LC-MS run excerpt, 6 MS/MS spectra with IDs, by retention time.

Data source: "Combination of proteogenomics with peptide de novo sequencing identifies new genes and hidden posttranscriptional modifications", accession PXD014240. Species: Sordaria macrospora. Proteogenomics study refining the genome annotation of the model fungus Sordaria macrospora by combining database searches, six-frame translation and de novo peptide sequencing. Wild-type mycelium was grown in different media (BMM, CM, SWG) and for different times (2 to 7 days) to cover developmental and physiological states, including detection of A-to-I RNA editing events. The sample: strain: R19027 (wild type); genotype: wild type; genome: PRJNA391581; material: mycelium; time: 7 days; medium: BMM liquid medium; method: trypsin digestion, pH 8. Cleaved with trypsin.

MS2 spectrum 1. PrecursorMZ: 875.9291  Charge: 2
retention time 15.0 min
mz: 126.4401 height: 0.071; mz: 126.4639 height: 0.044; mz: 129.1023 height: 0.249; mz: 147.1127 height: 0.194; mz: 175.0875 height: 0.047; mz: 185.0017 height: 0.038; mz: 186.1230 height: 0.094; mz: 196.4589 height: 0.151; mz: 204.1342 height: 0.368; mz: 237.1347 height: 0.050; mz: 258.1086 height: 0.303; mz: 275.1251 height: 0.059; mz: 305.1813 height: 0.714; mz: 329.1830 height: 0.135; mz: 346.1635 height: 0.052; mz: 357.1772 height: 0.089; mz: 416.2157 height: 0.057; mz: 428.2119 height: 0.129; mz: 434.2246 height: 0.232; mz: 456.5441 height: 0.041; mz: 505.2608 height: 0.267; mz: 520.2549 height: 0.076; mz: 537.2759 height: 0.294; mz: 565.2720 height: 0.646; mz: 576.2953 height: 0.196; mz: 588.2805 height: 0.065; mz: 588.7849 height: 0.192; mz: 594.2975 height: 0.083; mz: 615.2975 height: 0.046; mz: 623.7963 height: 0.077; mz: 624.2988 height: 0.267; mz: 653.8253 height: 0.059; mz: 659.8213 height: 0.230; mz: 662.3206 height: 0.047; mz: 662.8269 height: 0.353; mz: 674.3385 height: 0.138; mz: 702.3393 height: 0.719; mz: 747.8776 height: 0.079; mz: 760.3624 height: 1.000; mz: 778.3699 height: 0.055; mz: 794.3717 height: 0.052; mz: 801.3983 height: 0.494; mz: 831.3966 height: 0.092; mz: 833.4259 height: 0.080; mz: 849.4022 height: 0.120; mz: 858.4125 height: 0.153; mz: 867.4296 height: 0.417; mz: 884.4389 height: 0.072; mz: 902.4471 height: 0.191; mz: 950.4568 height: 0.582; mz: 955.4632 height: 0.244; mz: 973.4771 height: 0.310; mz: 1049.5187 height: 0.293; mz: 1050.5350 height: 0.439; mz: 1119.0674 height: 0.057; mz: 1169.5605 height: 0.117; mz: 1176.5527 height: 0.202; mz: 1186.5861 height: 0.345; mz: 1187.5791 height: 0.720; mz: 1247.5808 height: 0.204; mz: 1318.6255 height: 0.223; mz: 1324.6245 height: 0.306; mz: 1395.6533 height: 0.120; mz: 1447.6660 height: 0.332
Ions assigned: 147.1127 -> y1 | 204.1342 -> y2 | 305.1813 -> y3 | 434.2246 -> y4 | 505.2608 -> y5 | 576.2953 -> y6 | 778.3699 -> y7 | 849.4022 -> y8 | 950.4568 -> y9 | 1049.5187 -> y10 | 1186.5861 -> y11 | 662.3206 -> y12(2+) | 258.1086 -> b3 | 357.1772 -> b4 | 428.2119 -> b5 | 565.2720 -> b6 | 702.3393 -> b7 | 801.3983 -> b8 | 902.4471 -> b9 | 973.4771 -> b10 | 588.2805 -> b11(2+) | 623.7963 -> b12(2+) | 129.1023 -> y1-H2O | 186.1230 -> y2-H2O | 416.2157 -> y4-H2O | 760.3624 -> y7-H2O | 831.3966 -> y8-H2O | 1169.5605 -> y11-NH3 | 884.4389 -> b9-H2O | 955.4632 -> b10-H2O | 329.1830 -> a4 | 537.2759 -> a6 | 674.3385 -> a7 | 867.4296 -> p-NH3(2+) | 237.1347 -> internal-HV | 275.1251 -> internal-HH | 346.1635 -> internal-AHH
Rank 1: AADVAHHVTAW(ox)AAETGK, highly likely
Molecular formula: C76H115N23O25
Cleavages seen: 14 of 16
Species: Sordaria macrospora

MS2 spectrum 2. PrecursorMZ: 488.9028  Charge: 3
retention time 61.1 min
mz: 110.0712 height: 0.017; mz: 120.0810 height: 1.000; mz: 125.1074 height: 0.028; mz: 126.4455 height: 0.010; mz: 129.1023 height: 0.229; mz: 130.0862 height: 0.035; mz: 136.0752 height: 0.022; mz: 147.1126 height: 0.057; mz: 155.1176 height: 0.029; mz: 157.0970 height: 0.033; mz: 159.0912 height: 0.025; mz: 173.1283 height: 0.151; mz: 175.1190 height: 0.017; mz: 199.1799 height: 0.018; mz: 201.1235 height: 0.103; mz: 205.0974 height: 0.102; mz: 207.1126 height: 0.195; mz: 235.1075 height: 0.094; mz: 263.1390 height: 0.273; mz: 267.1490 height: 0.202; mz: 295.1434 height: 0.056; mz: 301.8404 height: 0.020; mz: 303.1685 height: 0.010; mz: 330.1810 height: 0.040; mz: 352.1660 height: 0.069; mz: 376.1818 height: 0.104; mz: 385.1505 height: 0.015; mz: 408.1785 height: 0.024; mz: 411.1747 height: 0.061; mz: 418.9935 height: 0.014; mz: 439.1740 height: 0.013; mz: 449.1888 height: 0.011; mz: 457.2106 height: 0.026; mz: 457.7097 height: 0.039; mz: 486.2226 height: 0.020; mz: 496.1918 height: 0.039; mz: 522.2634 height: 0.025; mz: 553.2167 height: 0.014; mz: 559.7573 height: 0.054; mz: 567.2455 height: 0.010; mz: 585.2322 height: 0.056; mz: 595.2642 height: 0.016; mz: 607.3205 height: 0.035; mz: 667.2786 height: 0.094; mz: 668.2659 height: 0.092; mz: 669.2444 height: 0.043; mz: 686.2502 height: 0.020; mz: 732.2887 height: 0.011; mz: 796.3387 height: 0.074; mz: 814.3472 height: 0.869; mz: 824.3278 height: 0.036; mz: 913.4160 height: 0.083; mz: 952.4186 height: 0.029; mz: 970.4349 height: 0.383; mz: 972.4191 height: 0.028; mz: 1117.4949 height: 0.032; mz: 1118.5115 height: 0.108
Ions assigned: 147.1126 -> y1 | 376.1818 -> y4 | 667.2786 -> y7 | 814.3472 -> y8 | 913.4160 -> y9 | 457.2106 -> y9(2+) | 970.4349 -> y10 | 1117.4949 -> y11 | 201.1235 -> b2 | 129.1023 -> y1-H2O | 130.0862 -> y1-NH3 | 796.3387 -> y8-H2O | 952.4186 -> y10-H2O | 330.1810 -> b3-H2O | 173.1283 -> a2 | 157.0970 -> internal-GV | 205.0974 -> internal-FG | 207.1126 -> internal-SF-CO | 235.1075 -> internal-SF | 267.1490 -> internal-FF-CO | 295.1434 -> internal-FF | 352.1660 -> internal-FFG | 439.1740 -> internal-FD(-h2o)GH | 110.0712 -> H immonium | 120.0810 -> F immonium
Rank 1: LSFFGVFD(-h2o)GHGGDK, highly likely
Molecular formula: C69H93N17O19
Cleavages seen: 8 of 13
Species: Sordaria macrospora

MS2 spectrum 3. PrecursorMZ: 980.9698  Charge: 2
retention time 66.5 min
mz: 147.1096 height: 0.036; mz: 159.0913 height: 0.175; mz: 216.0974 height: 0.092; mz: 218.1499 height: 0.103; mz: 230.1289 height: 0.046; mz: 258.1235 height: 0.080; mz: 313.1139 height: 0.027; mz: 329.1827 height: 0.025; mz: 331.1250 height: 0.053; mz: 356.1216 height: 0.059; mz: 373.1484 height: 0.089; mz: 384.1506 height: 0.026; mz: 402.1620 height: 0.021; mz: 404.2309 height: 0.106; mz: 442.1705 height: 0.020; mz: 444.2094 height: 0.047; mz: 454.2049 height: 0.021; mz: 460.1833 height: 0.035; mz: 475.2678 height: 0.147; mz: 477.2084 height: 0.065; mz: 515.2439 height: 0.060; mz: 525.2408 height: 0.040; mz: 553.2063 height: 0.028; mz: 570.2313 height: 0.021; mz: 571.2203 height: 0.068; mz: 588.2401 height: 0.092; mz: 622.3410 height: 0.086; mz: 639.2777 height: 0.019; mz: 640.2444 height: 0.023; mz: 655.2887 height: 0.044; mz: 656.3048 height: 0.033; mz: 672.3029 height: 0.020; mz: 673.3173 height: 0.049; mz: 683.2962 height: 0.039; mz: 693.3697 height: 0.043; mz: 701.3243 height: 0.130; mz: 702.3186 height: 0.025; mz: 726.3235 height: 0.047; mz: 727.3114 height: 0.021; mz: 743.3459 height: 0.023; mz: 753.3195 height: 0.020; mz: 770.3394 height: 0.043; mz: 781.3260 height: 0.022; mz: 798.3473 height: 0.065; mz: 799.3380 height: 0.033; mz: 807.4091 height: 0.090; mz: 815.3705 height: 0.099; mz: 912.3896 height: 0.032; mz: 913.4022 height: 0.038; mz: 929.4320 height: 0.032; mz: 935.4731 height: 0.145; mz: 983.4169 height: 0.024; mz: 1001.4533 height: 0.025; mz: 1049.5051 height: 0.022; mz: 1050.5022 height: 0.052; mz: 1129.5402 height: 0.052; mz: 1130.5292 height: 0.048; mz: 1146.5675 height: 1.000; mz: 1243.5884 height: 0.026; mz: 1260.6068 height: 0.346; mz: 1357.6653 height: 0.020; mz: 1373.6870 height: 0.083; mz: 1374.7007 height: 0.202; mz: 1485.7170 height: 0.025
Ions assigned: 218.1499 -> y2 | 404.2309 -> y3 | 475.2678 -> y4 | 622.3410 -> y5 | 693.3697 -> y6 | 807.4091 -> y7 | 935.4731 -> y9 | 1049.5051 -> y10 | 1146.5675 -> y11 | 1260.6068 -> y12 | 1373.6870 -> y13 | 258.1235 -> b2 | 373.1484 -> b3 | 460.1833 -> b4 | 588.2401 -> b5 | 701.3243 -> b6 | 815.3705 -> b7 | 1129.5402 -> y11-NH3 | 1243.5884 -> y12-NH3 | 356.1216 -> b3-NH3 | 442.1705 -> b4-H2O | 570.2313 -> b5-H2O | 571.2203 -> b5-NH3 | 798.3473 -> b7-NH3 | 230.1289 -> a2 | 216.0974 -> internal-SQ | 313.1139 -> internal-N(deam)SQ-H2O | 329.1827 -> internal-SQL | 331.1250 -> internal-N(deam)SQ | 402.1620 -> internal-AN(deam)SQ | 444.2094 -> internal-N(deam)SQL | 454.2049 -> internal-PNGAN | 525.2408 -> internal-PNGANA | 159.0913 -> W immonium
Rank 1: WAN(deam)SQLNPNGANAFAWAK, almost certain
Molecular formula: C89H125N25O26
Cleavages seen: 14 of 17
Species: Sordaria macrospora

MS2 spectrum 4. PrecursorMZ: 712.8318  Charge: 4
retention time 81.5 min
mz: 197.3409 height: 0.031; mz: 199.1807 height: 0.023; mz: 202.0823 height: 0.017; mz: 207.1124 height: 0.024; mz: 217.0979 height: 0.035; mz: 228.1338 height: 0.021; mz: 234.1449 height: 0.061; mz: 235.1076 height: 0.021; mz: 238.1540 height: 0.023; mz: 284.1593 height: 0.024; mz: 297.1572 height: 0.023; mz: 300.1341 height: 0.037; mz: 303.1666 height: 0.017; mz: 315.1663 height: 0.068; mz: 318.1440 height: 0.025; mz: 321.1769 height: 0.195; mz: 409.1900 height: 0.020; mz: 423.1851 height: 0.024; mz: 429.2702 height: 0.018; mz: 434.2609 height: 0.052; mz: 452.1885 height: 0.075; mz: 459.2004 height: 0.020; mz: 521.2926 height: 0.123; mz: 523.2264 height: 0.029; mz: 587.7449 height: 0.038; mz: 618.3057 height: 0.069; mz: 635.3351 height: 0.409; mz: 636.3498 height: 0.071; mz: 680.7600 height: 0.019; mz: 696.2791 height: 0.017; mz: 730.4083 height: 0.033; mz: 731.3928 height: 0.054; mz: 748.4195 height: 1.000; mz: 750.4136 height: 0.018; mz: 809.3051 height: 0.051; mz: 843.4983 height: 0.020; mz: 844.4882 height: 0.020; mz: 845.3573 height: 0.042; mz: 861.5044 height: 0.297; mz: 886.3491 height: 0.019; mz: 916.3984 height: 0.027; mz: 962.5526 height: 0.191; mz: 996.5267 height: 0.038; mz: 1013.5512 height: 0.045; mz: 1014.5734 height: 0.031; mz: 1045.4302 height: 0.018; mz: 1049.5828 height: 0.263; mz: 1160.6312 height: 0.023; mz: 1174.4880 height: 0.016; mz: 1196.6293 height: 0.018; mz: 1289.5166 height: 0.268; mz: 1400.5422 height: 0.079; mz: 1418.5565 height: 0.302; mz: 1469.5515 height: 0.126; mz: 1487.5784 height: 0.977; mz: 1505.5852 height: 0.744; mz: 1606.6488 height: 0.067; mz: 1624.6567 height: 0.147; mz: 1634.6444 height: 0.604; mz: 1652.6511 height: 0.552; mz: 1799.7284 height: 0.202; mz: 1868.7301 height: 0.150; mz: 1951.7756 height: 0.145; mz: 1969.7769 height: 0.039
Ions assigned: 234.1449 -> y2 | 321.1769 -> y3 | 434.2609 -> y4 | 521.2926 -> y5 | 635.3351 -> y6 | 748.4195 -> y7 | 861.5044 -> y8 | 962.5526 -> y9 | 1049.5828 -> y10 | 452.1885 -> b5 | 523.2264 -> b6 | 845.3573 -> b9 | 423.1851 -> b9(2+) | 916.3984 -> b10 | 1174.4880 -> b12 | 587.7449 -> b12(2+) | 1289.5166 -> b13 | 1418.5565 -> b14 | 1505.5852 -> b15 | 1652.6511 -> b16 | 1799.7284 -> b17 | 303.1666 -> y3-H2O | 618.3057 -> y6-NH3 | 730.4083 -> y7-H2O | 731.3928 -> y7-NH3 | 843.4983 -> y8-H2O | 1400.5422 -> b14-H2O | 1487.5784 -> b15-H2O | 1634.6444 -> b16-H2O | 1868.7301 -> b18-H2O | 1969.7769 -> b19-H2O | 1624.6567 -> a16 | 202.0823 -> internal-NS | 207.1124 -> internal-SF-CO | 217.0979 -> internal-SF-H2O | 228.1338 -> internal-LN | 235.1076 -> internal-SF | 297.1572 -> internal-LNS-H2O | 315.1663 -> internal-LNS
Rank 1: GAAN(deam)HAANHAEEDESFFSTILNSLSSK, highly likely
Molecular formula: C121H182N34O46
Cleavages seen: 18 of 26
Species: Sordaria macrospora

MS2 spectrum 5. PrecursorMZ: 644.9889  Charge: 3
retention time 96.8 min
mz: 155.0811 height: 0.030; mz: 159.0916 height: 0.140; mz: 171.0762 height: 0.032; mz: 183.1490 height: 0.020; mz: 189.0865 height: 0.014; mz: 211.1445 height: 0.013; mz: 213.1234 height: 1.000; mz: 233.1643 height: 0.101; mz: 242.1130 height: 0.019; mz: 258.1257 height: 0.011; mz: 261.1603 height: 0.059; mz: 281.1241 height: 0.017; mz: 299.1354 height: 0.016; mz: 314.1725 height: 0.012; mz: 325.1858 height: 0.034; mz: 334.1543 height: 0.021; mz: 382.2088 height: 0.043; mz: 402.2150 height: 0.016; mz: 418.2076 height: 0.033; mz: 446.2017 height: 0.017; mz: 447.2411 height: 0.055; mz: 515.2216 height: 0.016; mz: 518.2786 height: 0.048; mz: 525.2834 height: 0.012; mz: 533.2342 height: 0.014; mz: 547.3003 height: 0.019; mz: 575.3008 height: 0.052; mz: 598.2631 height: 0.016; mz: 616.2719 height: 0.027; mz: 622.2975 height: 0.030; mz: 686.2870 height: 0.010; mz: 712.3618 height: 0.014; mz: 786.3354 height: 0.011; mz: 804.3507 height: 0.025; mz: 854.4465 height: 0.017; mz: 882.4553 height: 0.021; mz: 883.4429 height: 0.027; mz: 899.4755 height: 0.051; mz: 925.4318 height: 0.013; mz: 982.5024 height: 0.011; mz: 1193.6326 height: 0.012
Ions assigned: 213.1234 -> y2 | 314.1725 -> y3 | 261.1603 -> b2 | 447.2411 -> b3 | 518.2786 -> b4 | 575.3008 -> b5 | 899.4755 -> b8 | 882.4553 -> b8-NH3 | 233.1643 -> a2 | 155.0811 -> internal-GP | 171.0762 -> internal-ST-H2O | 183.1490 -> internal-PL-CO | 189.0865 -> internal-ST | 211.1445 -> internal-PL | 242.1130 -> internal-PGS | 258.1257 -> internal-WA | 299.1354 -> internal-PGSG | 325.1858 -> internal-PLN | 334.1543 -> internal-FW | 382.2088 -> internal-GPLN | 533.2342 -> internal-PGSGFS | 159.0916 -> W immonium
Rank 1: IFWAGPLNPGSGFSTSTPP, highly likely
Molecular formula: C91H129N21O26
Cleavages seen: 7 of 18
Species: Sordaria macrospora
Termini: one end was not made by the enzyme

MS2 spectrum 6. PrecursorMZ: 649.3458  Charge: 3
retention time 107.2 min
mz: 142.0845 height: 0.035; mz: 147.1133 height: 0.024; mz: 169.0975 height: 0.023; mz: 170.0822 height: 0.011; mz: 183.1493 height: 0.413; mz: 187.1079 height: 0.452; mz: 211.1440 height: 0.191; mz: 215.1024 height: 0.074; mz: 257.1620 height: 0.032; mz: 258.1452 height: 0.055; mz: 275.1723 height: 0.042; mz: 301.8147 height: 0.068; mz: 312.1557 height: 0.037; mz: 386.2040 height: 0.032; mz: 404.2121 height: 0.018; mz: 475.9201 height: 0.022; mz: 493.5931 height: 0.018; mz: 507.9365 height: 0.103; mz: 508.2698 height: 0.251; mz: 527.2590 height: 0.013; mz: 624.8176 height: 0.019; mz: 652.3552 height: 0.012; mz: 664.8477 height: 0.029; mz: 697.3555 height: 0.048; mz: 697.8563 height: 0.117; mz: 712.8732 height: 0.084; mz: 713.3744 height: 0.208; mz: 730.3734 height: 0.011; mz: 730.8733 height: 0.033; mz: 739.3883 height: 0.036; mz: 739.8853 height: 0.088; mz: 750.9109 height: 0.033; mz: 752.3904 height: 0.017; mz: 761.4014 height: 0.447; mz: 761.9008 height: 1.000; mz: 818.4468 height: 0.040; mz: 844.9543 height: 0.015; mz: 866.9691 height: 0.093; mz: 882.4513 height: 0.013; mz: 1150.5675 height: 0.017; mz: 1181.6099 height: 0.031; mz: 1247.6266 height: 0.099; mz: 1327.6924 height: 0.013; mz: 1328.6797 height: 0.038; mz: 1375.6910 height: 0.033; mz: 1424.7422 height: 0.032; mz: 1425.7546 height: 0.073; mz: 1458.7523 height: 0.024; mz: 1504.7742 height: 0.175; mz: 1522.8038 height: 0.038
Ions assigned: 147.1133 -> y1 | 275.1723 -> y2 | 404.2121 -> y3 | 882.4513 -> y7 | 1327.6924 -> y11 | 1424.7422 -> y12 | 712.8732 -> y12(2+) | 761.4014 -> y13(2+) | 215.1024 -> b2 | 312.1557 -> b3 | 257.1620 -> y2-H2O | 258.1452 -> y2-NH3 | 386.2040 -> y3-H2O | 1504.7742 -> y13-NH3 | 752.3904 -> y13-H2O(2+) | 187.1079 -> a2 | 527.2590 -> internal-PPFGQ
Rank 1: DVPLPPFGQLTEIIEQK with a sodium ion in place of a proton (+21.982 Da); the site is not settled, highly likely
Species: Sordaria macrospora